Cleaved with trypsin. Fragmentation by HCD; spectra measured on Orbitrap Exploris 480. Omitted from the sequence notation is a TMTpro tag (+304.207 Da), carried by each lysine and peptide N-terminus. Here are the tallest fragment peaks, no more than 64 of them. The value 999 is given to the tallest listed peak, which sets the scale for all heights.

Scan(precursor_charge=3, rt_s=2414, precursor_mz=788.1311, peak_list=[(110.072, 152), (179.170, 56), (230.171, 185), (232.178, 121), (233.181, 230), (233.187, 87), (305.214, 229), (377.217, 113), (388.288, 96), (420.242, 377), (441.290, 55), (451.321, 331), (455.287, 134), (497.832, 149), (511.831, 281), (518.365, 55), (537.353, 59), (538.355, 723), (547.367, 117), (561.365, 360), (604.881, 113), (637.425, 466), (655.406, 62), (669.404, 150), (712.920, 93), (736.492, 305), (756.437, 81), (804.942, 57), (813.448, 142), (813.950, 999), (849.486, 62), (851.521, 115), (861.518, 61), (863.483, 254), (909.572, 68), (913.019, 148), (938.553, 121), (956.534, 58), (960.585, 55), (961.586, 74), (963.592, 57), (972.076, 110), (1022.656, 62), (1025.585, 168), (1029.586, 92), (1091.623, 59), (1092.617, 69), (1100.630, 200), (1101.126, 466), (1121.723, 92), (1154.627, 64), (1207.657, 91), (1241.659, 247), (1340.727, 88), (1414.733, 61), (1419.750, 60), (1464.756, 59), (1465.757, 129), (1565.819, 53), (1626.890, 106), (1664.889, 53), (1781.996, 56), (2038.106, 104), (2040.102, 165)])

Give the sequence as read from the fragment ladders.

The precursor, m/z 788.1311 with charge state 3+, has neutral mass 2361.371 Da.

Reading from the C-terminal end, the y series starts at water plus a proton (19.018):
y1 451.321: +432.303 = K(+304.21)
y2 538.355: +87.034 = S
y3 637.425: +99.070 = V
y4 736.492: +99.067 = V
y5 851.521: +115.029 = D
y6 938.553: +87.032 = S
y7 1025.585: +87.032 = S
y8 1154.627: +129.042 = E
y9 1241.659: +87.032 = S
y10 1340.727: +99.068 = V
Difference between MH+ and the last y ion: 1021.65 = a gap of unknown composition

b series (read from the N-terminus; start 1.007, a proton):
b1 420.242: +419.235 = D with the terminal +304.21
b3 909.572: +489.330 = a gap that could be G + K(+304.21)
b4 1022.656: +113.084 = L/I
b5 1121.723: +99.067 = V
b ion 1626.890: +505.167 = a gap of unknown composition

From these steps alone: D{489.330}LVSESSDVVSK. Leu and Ile weigh the same, so both are written L.

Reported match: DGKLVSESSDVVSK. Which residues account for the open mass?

489.330 Da is GK(+304.21), whose residues add up to 489.324.
Peptide mass: 2361.357 Da (calculated).

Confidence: 99%
Fragment ions:
305.214,cleaved tag
420.242,b1
451.321,y1
455.287,b3(2+)
511.831,b4(2+)
538.355,y2
561.365,b5(2+)
604.881,b6(2+)
637.425,y3
669.404,b7(2+)
712.920,b8(2+)
736.492,y4
756.437,b9(2+)
804.942,b10-18(2+)
813.950,b10(2+)
851.521,y5
863.483,b11(2+)
909.572,b3
913.019,b12(2+)
938.553,y6
956.534,b13(2+)
972.076,y13(2+)
1022.656,b4
1025.585,y7
1121.723,b5
1154.627,y8
1241.659,y9
1340.727,y10
1626.890,b10